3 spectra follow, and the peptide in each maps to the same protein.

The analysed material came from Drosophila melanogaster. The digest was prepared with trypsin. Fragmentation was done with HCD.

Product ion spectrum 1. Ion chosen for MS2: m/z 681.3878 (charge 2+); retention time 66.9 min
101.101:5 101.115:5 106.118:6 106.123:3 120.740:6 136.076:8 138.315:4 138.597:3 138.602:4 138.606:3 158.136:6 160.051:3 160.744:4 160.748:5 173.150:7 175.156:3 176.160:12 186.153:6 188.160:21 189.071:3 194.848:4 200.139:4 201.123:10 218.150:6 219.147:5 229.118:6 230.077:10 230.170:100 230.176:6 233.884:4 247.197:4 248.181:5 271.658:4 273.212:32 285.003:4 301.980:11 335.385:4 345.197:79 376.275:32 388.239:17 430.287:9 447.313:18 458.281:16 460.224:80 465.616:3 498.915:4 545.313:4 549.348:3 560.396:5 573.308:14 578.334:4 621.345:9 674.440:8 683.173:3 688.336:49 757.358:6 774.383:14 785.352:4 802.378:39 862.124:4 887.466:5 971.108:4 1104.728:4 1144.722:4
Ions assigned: 201.123 DI-CO internal | 229.118 DI internal | 230.077 DN internal | 230.170 whole tag | 345.197 b1 | 376.275 y1 | 430.287 y2-NH3 | 447.313 y2 | 460.224 b2 | 545.313 a3 | 560.396 y3 | 573.308 b3 | 674.440 y4 | 688.336 b4 | 774.383 a5 | 785.352 b5-NH3 | 802.378 b5
Best hit: (tmt)-DDIDNIAK(tmt)
Match confidence: very strong, 99%
Other candidates: -

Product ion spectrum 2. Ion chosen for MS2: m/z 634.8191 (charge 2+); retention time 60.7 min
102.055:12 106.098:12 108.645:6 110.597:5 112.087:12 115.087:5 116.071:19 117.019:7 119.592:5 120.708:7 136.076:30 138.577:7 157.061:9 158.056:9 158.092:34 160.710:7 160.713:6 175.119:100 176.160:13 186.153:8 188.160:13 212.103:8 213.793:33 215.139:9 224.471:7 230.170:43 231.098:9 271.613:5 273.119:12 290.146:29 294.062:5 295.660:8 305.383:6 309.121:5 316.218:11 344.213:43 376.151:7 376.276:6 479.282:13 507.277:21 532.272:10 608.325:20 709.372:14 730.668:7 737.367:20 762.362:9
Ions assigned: 102.055 Imm-E | 112.087 Imm-R-NH3 | 136.076 Imm-Y | 158.092 y1-NH3 | 175.119 y1 | 230.170 whole tag | 231.098 TE internal | 273.119 y2-NH3 | 290.146 y2 | 316.218 a1 | 344.213 b1 | 479.282 a2 | 507.277 b2 | 532.272 y4 | 608.325 b3 | 709.372 a4 | 737.367 b4 | 762.362 y6
Best hit: (tmt)-NYTEIEDR
Match confidence: very strong, 99%
Other candidates: -

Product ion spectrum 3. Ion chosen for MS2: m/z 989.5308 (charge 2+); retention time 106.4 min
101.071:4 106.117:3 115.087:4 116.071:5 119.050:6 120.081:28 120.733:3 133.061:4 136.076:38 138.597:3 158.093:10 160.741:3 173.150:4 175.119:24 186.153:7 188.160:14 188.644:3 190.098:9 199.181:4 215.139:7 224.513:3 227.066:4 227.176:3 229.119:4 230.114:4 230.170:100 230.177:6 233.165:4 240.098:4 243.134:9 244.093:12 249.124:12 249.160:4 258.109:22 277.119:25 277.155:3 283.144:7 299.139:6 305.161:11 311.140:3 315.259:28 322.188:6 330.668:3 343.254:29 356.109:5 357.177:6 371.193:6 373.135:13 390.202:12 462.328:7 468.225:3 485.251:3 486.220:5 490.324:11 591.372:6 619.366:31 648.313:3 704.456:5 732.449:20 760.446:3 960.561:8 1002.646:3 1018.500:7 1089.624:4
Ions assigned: 101.071 Imm-Q | 120.081 Imm-F | 136.076 Imm-Y | 158.093 y1-NH3 | 175.119 y1 | 199.181 LL-CO internal | 215.139 EL-CO internal | 227.176 LL internal | 229.119 LD internal | 230.114 QE-CO internal | 230.170 whole tag | 240.098 QE-H2O internal | 243.134 EL internal | 244.093 DQ internal | 249.124 FE-CO internal | 249.160 IY-CO internal | 258.109 QE internal | 277.119 FE internal | 277.155 IY internal | 283.144 YF-CO internal | 305.161 y2-NH3 | 311.140 YF internal | 315.259 a1 | 322.188 y2 | 343.254 b1 | 357.177 LDQ internal | 371.193 QEI internal | 373.135 DQE internal | 390.202 FEL internal | 462.328 a2 | 468.225 y3-NH3 | 485.251 y3 | 486.220 LDQE internal | 490.324 b2 | 591.372 a3 | 619.366 b3 | 648.313 y4 | 704.456 a4 | 732.449 b4 | 960.561 b6 | 1018.500 y7
Best hit: (tmt)-LFELLDQEIYYFR
Match confidence: very strong, 99%
Other candidates: -

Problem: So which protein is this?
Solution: Chromatin-remodeling complex ATPase chain Iswi (Iswi, Q24368).

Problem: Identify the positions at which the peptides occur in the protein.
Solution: LFELLDQEIYYFR (735-747), DDIDNIAK (818-825), NYTEIEDR (901-908).

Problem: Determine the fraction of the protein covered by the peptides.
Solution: Residue count: 29 covered of 1027 total (3%).